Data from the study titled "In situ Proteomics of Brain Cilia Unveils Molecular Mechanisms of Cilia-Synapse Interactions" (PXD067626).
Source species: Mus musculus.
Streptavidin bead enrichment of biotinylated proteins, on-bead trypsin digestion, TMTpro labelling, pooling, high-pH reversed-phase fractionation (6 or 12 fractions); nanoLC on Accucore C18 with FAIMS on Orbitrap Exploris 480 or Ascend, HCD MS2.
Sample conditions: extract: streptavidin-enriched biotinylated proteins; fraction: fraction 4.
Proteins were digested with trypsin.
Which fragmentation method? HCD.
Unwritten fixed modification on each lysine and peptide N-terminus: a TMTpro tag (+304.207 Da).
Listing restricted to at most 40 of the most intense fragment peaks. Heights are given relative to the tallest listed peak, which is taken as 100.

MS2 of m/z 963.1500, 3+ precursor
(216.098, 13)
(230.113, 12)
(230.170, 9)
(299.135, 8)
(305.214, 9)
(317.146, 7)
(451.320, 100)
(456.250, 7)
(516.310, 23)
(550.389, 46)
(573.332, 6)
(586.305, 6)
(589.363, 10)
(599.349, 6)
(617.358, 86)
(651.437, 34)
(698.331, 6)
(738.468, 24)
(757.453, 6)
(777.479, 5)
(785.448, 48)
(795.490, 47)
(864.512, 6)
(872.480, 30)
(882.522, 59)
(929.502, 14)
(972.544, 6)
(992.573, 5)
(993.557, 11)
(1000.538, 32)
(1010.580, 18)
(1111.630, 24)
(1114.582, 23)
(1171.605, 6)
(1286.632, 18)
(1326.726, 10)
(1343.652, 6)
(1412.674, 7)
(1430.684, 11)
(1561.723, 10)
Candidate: PNTPASGANGDGSMSQTQSGSTVK
Reliability: secure, 99%
Formula: C105[13C]14H197N31[15N]4O45S
Calculated mass: 2886.4275 Da
Share of listed intensity explained: 96%
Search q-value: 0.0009
Stretches of unproven order: P1-N2, P4-A5, S15-Q16
Labelled peaks:
(216.098, 13) <internal NT>
(230.113, 12) <internal QT>
(230.170, 9) <?>
(299.135, 8) <internal SQT-H2O>
(305.214, 9) <tag ion>
(317.146, 7) <internal SQT>
(451.320, 100) <y1>
(456.250, 7) <?>
(516.310, 23) <b2>
(550.389, 46) <y2>
(573.332, 6) <?>
(586.305, 6) <?>
(589.363, 10) <a3>
(599.349, 6) <b3-H2O>
(617.358, 86) <b3>
(651.437, 34) <y3>
(698.331, 6) <?>
(738.468, 24) <y4>
(757.453, 6) <a5>
(777.479, 5) <y5-H2O>
(785.448, 48) <b5>
(795.490, 47) <y5>
(864.512, 6) <y6-H2O>
(872.480, 30) <b6>
(882.522, 59) <y6>
(929.502, 14) <b7>
(972.544, 6) <a8>
(992.573, 5) <y7-H2O>
(993.557, 11) <y7-NH3>
(1000.538, 32) <b8>
(1010.580, 18) <y7>
(1111.630, 24) <y8>
(1114.582, 23) <b9>
(1171.605, 6) <b10>
(1286.632, 18) <b11>
(1326.726, 10) <y10>
(1343.652, 6) <b12>
(1412.674, 7) <b13-H2O>
(1430.684, 11) <b13>
(1561.723, 10) <b14>